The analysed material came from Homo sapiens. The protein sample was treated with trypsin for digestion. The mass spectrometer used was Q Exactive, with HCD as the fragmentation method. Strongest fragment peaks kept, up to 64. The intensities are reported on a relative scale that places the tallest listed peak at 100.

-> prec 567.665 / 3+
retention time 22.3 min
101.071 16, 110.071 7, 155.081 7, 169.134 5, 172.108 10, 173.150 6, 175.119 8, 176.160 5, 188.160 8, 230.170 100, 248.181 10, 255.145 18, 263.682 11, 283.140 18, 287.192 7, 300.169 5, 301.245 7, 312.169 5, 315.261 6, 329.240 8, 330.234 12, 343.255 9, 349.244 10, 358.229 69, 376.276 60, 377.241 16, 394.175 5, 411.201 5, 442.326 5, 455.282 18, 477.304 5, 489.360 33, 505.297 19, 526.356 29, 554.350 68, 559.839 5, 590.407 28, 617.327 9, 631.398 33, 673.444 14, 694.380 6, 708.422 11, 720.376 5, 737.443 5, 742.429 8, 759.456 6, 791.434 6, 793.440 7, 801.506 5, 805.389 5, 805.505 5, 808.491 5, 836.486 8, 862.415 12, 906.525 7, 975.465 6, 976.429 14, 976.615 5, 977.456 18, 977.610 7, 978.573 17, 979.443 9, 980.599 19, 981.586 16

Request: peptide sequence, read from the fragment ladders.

Converting the precursor at m/z 567.665 (3+) to neutral mass gives 1699.973 Da.

With water plus a proton (19.018) as the starting point, the y ladder from the C-terminus reads:
y1 376.276: +357.258 = K(+229.16)
y2 489.360: +113.084 = L/I
y3 590.407: +101.047 = T
y4 737.443: +147.036 = M(+15.99)
Gap from the last y ion to MH+: 963.54 = a gap, left open

b series | from N-terminus | start H+ (1.007):
b1 358.229: +357.222 = Q with the terminal +229.16
b2 455.282: +97.053 = P
b3 554.350: +99.068 = V
b5 708.422: +154.072 = maybe G + P; order not shown
b6 836.486: +128.064 = Q

Across the two ladders, b 836.486 to the complement of y 737.443: 128.06 = Q

Putting the steps together: (tmt)-QPV[154.072]QQM(ox)TLK(tmt). This is not a full sequence. L = Leu or Ile.

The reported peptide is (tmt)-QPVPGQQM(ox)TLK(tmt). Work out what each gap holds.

PG weighs 154.074, for the gap of 154.072.
The peptide's calculated mass is 1699.970 Da.

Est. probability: 99%
Ion assignments: imm(Q) = 101.071 | tag ion = 230.170 | int(PGQ) = 283.140 | y3-NH3++ = 287.192 | a1 = 330.234 | b1 = 358.229 | y1 = 376.276 | int(PGQQ) = 411.201 | b2 = 455.282 | y2 = 489.360 | a3 = 526.356 | b3 = 554.350 | y3 = 590.407 | y4-CH4SO = 673.444 | b5 = 708.422 | y4 = 737.443 | y5-CH4SO = 801.506 | a6 = 808.491 | b6 = 836.486